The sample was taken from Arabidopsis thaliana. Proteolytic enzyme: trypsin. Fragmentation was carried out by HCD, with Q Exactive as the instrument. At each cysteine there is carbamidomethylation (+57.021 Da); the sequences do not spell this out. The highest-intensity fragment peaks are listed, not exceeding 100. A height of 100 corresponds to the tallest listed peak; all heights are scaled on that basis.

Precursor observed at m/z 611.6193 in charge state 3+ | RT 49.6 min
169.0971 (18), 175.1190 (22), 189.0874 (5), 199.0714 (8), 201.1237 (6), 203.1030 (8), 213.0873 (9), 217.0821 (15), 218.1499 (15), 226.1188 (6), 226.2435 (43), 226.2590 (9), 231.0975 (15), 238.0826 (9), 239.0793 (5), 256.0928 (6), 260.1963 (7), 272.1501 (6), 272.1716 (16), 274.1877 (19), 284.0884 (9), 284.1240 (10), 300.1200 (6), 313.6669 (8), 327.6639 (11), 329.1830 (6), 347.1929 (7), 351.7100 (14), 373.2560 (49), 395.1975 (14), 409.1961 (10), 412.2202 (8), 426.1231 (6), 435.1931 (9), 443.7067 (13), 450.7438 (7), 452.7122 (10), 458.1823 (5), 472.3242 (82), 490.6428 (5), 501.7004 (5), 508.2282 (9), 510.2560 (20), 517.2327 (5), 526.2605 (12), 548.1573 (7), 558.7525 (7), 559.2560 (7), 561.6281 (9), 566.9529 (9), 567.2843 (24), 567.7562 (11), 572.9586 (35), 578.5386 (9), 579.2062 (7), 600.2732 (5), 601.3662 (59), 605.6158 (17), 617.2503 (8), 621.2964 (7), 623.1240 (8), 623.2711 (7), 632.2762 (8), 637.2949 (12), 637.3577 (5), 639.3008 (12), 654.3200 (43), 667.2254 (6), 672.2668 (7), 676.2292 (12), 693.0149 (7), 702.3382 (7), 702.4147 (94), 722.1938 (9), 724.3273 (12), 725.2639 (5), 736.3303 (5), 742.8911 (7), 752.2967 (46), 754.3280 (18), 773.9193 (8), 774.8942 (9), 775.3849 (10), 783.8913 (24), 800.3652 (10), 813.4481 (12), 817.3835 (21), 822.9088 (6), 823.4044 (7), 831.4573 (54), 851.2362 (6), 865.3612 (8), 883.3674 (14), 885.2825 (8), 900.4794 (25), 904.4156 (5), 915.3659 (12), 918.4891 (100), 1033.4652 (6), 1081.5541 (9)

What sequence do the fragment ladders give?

The precursor ion (m/z 611.6193, charge 3+) has a neutral mass of 1831.836 Da.

y series (read from the C-terminus; start 19.018, water plus a proton):
y1 175.1190: +156.1012 = R
y2 274.1877: +99.0687 = V
y3 373.2560: +99.0683 = V
y4 472.3242: +99.0682 = V
y5 601.3662: +129.0420 = E
y6 702.4147: +101.0485 = T
y7 831.4573: +129.0426 = E
y8 918.4891: +87.0318 = S
y9 1081.5541: +163.0650 = Y
Between the last y ion and the whole peptide (MH+): 751.29 = a gap that this step does not resolve

b series | from N-terminus | start H+ (1.007):
b 752.2967: +751.2894 = a gap that this step does not resolve
b 915.3659: +163.0692 = Y

From these steps alone: {751.2894}YSETEVVVR.

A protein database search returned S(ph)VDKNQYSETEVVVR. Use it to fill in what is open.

751.2894 = S(ph)VDKNQ (calculated 751.290)
Peptide mass: 1831.835 Da (calculated).

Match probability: 99%
Fragment assignments: {"169.0971": "b2-H3PO4", "175.1190": "y1", "189.0874": "internal SE-CO", "199.0714": "internal SE-H2O", "203.1030": "internal ET-CO", "213.0873": "internal ET-H2O", "217.0821": "internal SE", "231.0975": "internal ET", "239.0793": "a2", "274.1877": "y2", "284.1240": "b3-H3PO4", "327.6639": "b6-H3PO4 2+", "351.7100": "y6 2+", "373.2560": "y3", "409.1961": "b7-H3PO4 2+", "412.2202": "b4-H3PO4", "450.7438": "y8-H2O 2+", "452.7122": "b8-H3PO4 2+", "458.1823": "b7 2+", "472.3242": "y4", "501.7004": "b8 2+", "517.2327": "b9-H3PO4 2+", "526.2605": "b5-H3PO4", "567.7562": "b10-H3PO4 2+", "601.3662": "y5", "605.6158": "precursor-H2O 3+", "632.2762": "b11-H3PO4 2+", "654.3200": "b6-H3PO4", "672.2668": "b11-H2O 2+", "702.4147": "y6", "752.2967": "b6", "775.3849": "y13-NH3 2+", "783.8913": "y13 2+", "813.4481": "y7-H2O", "817.3835": "b7-H3PO4", "831.4573": "y7", "900.4794": "y8-H2O", "904.4156": "b8-H3PO4", "915.3659": "b7", "918.4891": "y8", "1033.4652": "b9-H3PO4", "1081.5541": "y9"}